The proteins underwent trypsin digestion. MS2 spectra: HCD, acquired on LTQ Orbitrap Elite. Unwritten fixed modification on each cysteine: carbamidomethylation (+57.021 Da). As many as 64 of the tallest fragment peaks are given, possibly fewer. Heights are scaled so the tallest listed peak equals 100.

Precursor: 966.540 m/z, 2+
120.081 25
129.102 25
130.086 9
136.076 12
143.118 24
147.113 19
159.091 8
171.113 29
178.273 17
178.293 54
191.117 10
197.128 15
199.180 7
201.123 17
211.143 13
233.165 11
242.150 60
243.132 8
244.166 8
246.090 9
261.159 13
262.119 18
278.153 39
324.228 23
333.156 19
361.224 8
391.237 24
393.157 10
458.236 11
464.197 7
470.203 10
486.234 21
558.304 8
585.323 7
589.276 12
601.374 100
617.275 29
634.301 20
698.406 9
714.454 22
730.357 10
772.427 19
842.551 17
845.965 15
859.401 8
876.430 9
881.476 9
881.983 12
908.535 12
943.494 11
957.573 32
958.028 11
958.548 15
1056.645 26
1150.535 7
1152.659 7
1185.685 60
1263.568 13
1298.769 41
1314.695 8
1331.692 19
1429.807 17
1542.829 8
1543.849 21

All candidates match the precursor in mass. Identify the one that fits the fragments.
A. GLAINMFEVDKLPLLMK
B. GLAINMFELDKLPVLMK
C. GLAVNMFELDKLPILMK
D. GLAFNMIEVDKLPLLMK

D fits best. In terms of matched b and y ions, the counts are 15 for A, 10 for B, 12 for C and 20 for D.

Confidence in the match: almost certain, 99%
Assignments: 601.374 is y5, 1185.685 is y10, 242.150 is b3, 1298.769 is y11, 278.153 is y2, 957.573 is y8, 171.113 is b2, 617.275 is b6-NH3, 1056.645 is y9, 120.081 is imm. F, 129.102 is y1-H2O, 143.118 is a2, 391.237 is y3, 324.228 is int(LPL), 714.454 is y6, 486.234 is b5-NH3, 1543.849 is y13, 634.301 is b6, 147.113 is y1, 333.156 is int(AFN), 1331.692 is b12, 772.427 is y13²⁺, 262.119 is int(FN), 1429.807 is y12, 842.551 is y7, 845.965 is y14²⁺, 211.143 is int(LP), 881.983 is y15²⁺ iso1, 958.028 is precursor-NH3²⁺, 393.157 is int(FNM), 730.357 is b7-NH3, 881.476 is y15²⁺, 876.430 is b8, 246.090 is int(NM), 130.086 is y1-NH3, 1314.695 is b12-NH3, 859.401 is b8-NH3, 243.132 is int(IE), 464.197 is int(AFNM)